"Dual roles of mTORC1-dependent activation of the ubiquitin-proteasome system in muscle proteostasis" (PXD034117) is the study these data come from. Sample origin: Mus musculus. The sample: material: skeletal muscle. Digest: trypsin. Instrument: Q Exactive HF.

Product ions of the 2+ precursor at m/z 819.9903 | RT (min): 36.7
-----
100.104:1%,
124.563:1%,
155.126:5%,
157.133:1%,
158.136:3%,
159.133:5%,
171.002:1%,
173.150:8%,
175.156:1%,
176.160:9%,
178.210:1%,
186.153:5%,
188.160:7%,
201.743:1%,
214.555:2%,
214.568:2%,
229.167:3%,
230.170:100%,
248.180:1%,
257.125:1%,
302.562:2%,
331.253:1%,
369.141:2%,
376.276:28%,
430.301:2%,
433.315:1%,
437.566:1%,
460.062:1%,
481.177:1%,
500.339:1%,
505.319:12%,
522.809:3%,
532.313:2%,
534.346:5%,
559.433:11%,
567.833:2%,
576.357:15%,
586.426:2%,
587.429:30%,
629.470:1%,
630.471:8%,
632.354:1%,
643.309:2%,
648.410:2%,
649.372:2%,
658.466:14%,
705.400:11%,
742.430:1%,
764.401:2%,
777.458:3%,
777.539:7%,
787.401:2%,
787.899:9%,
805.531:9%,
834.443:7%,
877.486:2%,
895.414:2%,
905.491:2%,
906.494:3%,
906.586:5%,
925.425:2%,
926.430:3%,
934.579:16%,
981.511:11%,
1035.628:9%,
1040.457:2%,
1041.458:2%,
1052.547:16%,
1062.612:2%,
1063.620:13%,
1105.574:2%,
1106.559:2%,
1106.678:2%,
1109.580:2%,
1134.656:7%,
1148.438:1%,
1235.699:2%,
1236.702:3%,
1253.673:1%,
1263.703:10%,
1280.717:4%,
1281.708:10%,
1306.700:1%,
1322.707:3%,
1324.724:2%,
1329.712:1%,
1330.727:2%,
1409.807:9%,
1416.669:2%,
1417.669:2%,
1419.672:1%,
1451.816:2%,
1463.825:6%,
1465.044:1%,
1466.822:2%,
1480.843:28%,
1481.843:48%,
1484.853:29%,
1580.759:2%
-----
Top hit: (+229.16)-K(+229.16)AFEEAEK(+229.16) - secure
Mods: a TMT 6/10/11-plex tag on the N-terminus, a TMT 6/10/11-plex tag on K1 and a TMT 6/10/11-plex tag on K8 | Calculated monoisotopic mass: 1637.9597 Da | Precursor mass error: +3.9 ppm | Bond coverage: 7 of 7 | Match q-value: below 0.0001 | Protein: Transitional endoplasmic reticulum ATPase (Vcp, Q01853) | Organism: Mus musculus | Residues the ladder does not order: none
Interpreted peaks:
* 230.170 = cleaved tag
* 587.429 = b1
* 376.276 = y1
* 1052.547 = y7
* 934.579 = b4
* 576.357 = y3
* 658.466 = b2
* 1063.620 = b5
* 505.319 = y2
* 559.433 = a1
* 705.400 = y4
* 981.511 = y6
* 1263.703 = b7
* 1035.628 = a5
* 805.531 = b3
* 630.471 = a2
* 834.443 = y5
* 1134.656 = b6
* 777.539 = a3
* 906.586 = a4
* 1236.702 = a7 isotope
* 1235.699 = a7
* 567.833 = b6^2
* 532.313 = b5^2
* 632.354 = b7^2